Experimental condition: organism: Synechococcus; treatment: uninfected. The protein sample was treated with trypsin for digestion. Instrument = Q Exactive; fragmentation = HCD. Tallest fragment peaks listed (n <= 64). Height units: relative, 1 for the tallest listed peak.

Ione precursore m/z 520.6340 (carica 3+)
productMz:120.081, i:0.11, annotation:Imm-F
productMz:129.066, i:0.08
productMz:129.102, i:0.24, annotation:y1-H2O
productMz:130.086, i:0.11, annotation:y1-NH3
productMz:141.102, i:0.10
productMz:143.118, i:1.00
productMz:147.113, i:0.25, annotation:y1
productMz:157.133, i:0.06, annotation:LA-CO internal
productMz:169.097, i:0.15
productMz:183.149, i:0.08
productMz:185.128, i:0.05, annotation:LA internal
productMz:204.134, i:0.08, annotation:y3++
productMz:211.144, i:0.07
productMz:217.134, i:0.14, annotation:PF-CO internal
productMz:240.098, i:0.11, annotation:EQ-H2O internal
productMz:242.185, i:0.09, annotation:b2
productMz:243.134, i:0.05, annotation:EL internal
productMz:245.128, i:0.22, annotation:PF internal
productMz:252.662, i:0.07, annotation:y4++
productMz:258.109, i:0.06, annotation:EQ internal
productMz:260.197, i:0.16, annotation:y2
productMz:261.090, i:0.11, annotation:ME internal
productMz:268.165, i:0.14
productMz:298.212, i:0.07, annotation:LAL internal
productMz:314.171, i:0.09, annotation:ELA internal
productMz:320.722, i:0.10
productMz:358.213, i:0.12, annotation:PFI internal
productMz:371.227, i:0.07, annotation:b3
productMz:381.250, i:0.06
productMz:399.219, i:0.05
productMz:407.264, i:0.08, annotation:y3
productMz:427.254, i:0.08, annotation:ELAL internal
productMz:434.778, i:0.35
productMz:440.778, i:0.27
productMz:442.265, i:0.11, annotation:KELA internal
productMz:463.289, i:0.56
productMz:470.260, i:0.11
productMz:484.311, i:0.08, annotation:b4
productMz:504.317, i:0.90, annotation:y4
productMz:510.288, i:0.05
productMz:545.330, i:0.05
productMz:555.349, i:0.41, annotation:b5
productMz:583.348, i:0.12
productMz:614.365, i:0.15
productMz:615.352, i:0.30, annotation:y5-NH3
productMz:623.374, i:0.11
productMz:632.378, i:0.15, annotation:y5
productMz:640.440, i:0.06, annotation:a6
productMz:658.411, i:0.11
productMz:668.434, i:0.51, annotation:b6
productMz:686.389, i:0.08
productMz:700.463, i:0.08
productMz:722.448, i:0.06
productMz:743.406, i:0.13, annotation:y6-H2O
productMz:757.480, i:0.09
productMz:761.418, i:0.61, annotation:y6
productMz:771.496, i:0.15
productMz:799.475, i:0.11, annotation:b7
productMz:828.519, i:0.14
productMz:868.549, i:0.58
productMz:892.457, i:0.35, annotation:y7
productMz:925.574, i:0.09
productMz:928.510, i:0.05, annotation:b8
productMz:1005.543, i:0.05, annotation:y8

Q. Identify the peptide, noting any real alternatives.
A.
- LKELALMEQPFIK 0.99

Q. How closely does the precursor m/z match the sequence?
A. Calculated m/z 520.6337 implies an error of +0.6 ppm.

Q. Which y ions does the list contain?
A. y1, y2, y3, y4, y5, y6, y7 and y8.

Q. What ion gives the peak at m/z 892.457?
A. What appears at m/z 892.457 is y7, namely the last 7 residues (MEQPFIK), charge 1+.

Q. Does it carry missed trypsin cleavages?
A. Yes, 1; the enzyme did not cut after K2.